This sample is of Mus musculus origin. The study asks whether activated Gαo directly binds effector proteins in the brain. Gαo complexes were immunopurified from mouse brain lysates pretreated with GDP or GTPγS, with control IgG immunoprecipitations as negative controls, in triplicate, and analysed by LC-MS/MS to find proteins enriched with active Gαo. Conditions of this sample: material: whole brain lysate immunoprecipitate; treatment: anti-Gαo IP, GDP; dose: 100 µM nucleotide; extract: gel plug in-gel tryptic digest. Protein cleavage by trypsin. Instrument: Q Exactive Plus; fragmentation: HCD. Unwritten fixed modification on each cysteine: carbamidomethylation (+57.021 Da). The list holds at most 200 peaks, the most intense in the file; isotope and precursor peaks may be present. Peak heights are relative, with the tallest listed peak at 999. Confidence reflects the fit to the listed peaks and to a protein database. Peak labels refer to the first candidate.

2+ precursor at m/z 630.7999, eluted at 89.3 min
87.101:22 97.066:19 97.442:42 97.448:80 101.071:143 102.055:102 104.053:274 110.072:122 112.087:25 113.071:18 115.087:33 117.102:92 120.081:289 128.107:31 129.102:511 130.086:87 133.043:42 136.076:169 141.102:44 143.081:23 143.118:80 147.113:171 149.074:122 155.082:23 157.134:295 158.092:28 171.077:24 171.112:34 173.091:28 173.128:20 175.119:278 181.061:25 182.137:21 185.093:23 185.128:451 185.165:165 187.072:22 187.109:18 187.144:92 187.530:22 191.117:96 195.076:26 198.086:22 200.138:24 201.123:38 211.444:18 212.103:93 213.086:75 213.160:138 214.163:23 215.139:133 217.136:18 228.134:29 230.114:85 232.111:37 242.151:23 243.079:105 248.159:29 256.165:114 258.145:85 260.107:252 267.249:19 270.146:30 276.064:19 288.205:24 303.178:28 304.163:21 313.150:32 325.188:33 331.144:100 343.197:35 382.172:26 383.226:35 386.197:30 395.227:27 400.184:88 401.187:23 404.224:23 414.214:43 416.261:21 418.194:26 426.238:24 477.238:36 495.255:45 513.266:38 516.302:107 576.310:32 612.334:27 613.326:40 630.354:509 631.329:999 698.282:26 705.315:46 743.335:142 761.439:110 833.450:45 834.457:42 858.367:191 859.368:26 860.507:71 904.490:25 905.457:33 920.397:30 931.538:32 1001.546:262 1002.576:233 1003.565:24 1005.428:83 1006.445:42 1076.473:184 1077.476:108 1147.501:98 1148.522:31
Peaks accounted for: 147.113 is y1 +K; 248.159 is y2 +T; 395.227 is y3 +F; 743.335 is y6 +SCT; 858.367 is y7 +D; 1005.428 is y8 +F; 1076.473 is y9 +A; 1147.501 is y10 +A; 185.128 is b2 +IA; 256.165 is b3 +A; 129.102 is y1-H2O; 130.086 is y1-NH3; 157.134 is a2; 120.081 is imm F; 133.043 is imm C(cam); 859.368 is y7 iso1; 1077.476 is y9 iso1
Best hit: IAAFDSCTFTK
P(correct): 0.99
Chemical formula: C56H85N13O18S | Theoretical neutral mass: 1259.5856 Da | Mass error: -0.3 ppm | Share of listed intensity explained: 28% | Backbone bonds with an ion: 8 of 10 | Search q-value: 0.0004 | Organism: Mus musculus | Observed mass: 1259.585 Da | Residues the ladder does not order: S6-T8